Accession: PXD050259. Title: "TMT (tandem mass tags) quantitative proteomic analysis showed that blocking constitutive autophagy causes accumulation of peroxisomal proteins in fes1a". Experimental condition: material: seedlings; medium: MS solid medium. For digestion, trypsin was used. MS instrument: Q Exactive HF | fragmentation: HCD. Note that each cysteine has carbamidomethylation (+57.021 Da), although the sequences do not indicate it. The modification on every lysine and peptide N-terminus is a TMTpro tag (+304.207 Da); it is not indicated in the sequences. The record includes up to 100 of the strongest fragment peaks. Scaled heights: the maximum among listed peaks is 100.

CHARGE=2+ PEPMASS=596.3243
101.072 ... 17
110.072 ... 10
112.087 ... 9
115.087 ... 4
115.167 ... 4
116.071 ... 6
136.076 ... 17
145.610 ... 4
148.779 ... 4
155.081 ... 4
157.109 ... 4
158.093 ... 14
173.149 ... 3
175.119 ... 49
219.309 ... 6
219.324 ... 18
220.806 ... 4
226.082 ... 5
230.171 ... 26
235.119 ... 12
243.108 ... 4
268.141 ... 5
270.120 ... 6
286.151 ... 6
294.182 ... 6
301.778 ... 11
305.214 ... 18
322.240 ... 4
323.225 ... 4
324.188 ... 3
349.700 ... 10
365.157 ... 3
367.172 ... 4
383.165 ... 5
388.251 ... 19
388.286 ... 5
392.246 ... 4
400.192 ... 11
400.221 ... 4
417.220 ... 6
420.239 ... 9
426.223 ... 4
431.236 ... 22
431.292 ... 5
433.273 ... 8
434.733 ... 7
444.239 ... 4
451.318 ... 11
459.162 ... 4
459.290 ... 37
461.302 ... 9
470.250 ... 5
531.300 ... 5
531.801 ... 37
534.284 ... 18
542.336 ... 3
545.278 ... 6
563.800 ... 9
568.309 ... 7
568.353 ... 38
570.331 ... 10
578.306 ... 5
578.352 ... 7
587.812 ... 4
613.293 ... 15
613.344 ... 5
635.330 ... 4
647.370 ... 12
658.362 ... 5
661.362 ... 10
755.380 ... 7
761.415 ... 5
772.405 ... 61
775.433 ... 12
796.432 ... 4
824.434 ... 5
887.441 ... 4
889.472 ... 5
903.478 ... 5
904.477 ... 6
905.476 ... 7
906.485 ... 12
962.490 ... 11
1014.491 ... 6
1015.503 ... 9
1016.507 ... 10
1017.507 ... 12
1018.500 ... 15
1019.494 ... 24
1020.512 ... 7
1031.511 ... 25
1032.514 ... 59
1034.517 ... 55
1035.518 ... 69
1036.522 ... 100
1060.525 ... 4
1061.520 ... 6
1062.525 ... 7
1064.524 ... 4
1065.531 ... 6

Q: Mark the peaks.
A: 101.072: immonium Q; 112.087: immonium R-NH3; 157.109: y1-H2O+; 158.093: y1-NH3+; 175.119: y1+; 286.151: y2-NH3+; 305.214: intact tag; 392.246: a1+; 400.192: y3-NH3+; 417.220: y3+; 420.239: b1+; 534.284: b2+; 545.278: y4+; 587.812: precursor-NH3++; 647.370: b3+; 658.362: y5+; 755.380: y6-NH3+; 772.405: y6+; 775.433: b4+; 889.472: b5+

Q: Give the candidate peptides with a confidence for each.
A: DNLQNQR
Confidence: very strong